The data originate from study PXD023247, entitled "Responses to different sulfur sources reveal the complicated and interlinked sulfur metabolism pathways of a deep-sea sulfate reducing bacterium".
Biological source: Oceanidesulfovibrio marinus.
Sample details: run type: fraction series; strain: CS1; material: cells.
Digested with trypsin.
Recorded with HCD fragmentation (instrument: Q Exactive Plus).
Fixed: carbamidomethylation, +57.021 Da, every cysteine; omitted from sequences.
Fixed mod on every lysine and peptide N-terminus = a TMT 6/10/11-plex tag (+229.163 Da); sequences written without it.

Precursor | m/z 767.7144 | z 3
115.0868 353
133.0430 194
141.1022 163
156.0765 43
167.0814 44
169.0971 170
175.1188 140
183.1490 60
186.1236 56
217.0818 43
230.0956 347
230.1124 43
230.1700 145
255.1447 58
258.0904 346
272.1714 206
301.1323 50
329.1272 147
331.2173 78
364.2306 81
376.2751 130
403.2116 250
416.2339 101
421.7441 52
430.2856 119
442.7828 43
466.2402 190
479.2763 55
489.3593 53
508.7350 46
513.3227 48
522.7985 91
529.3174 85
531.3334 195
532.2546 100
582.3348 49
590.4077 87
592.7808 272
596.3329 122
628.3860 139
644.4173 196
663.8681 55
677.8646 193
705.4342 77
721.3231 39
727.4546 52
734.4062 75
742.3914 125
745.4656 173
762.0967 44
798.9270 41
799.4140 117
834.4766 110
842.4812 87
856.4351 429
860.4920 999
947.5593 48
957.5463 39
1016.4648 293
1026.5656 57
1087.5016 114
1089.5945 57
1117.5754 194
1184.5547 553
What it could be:
1) TVTLTDPCPACGGPIEMPR (confidence 99%)
Mods: only the fixed ones
Molecular formula: C94[13C]4H162N25[15N]O31S3
Theoretical neutral mass: 2300.1166 Da
Precursor error: +2.1 ppm
Intensity explained: 71%
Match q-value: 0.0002
Source protein: Proline--tRNA ligase (proS, A0A6P1ZGF5)
Residues: 387-405
Taxon: Oceanidesulfovibrio marinus
Neutral mass: 2300.121 Da
Matched peaks:
mz,ion
175.1188,y1
272.1714,y2
403.2116,y3
532.2546,y4
742.3914,y6
799.4140,y7
856.4351,y8
1016.4648,y9
508.7350,y9²⁺
1087.5016,y10
1184.5547,y11
592.7808,y11²⁺
721.3231,y13²⁺
331.2173,b1
430.2856,b2
531.3334,b3
644.4173,b4
745.4656,b5
860.4920,b6
957.5463,b7
1117.5754,b8
255.1447,y2-NH3
513.3227,b3-H2O
727.4546,b5-H2O
842.4812,b6-H2O
141.1022,internal-PA-CO
169.0971,internal-PA
217.0818,internal-TD
230.0956,internal-PC-CO
258.0904,internal-PC
329.1272,internal-CPA
133.0430,C(cam) immonium
230.1700,intact tag